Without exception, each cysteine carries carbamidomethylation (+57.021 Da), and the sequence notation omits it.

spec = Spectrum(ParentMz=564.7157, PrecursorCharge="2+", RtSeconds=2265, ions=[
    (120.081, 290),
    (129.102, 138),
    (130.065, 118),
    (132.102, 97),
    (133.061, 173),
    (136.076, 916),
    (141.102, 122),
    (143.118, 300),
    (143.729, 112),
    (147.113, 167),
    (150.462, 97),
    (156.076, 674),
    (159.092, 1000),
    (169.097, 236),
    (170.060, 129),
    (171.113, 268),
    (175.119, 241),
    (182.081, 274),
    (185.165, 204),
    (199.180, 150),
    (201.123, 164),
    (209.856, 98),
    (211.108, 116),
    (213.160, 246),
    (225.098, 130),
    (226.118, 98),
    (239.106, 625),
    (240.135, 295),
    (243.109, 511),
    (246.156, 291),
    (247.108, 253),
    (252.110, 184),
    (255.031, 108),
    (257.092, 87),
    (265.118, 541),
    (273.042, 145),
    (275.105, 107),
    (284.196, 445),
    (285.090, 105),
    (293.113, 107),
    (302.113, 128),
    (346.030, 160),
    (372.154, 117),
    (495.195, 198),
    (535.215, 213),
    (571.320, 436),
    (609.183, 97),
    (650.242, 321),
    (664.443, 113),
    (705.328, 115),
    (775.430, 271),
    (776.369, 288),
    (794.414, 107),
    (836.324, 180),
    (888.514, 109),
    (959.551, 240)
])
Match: EYWDYESH [99%]
Elemental formula: C52H61N11O18
Calculated mass: 1127.4196 Da
Mass error: -2.4 ppm
Matched intensity: 36%
Specificity: one end was not made by the enzyme
Peak annotations: 159.092 imm(W) | 136.076 imm(Y) | 156.076 y1+ | 265.118 a2+ | 243.109 y2+ | 650.242 y5+ | 535.215 y4+ | 836.324 y6+ | 225.098 y2-H2O+ | 372.154 y3+ | 293.113 b2+ | 275.105 b2-H2O+

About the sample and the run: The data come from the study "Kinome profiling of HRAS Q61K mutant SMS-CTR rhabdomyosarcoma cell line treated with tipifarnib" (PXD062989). The sample was obtained from Homo sapiens. Proteins were digested with trypsin. Spectra from Q Exactive HF, fragmentation method HCD.